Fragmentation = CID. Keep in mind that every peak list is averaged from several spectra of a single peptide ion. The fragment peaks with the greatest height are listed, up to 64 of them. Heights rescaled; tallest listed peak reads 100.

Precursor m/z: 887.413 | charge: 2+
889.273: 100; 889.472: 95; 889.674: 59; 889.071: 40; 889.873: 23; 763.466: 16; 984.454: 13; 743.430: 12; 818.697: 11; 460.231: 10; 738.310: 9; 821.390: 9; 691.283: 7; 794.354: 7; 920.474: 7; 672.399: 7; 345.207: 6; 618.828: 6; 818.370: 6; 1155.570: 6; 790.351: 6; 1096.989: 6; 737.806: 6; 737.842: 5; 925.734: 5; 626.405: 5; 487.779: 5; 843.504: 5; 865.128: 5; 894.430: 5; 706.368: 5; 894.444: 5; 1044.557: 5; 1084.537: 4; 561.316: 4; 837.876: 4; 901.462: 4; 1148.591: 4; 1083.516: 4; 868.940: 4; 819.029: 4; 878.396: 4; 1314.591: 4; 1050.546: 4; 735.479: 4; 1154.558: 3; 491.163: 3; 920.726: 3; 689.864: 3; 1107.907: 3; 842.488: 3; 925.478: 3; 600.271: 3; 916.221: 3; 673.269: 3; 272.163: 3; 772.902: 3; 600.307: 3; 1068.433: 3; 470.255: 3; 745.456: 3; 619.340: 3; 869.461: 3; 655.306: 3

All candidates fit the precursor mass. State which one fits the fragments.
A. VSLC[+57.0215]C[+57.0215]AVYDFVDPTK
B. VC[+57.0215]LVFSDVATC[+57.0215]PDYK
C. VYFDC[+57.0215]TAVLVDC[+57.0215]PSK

VSLC[+57.0215]C[+57.0215]AVYDFVDPTK (A). Matched fragment ions of the b and y series: 13 for A, 6 for B and 1 for C.

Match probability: 99%
Fragment annotation:
345.207 y3
706.368 y6
821.390 y7
984.454 y8
1083.516 y9
1154.558 y10
737.806 y12(2+)
794.354 y13(2+)
837.876 y14(2+)
691.283 b6
790.351 b7
1068.433 b9
1314.591 b11
673.269 b6-H2O
878.396 precursor-H2O(2+)
738.310 y12(2+) M+1
1084.537 y9 M+1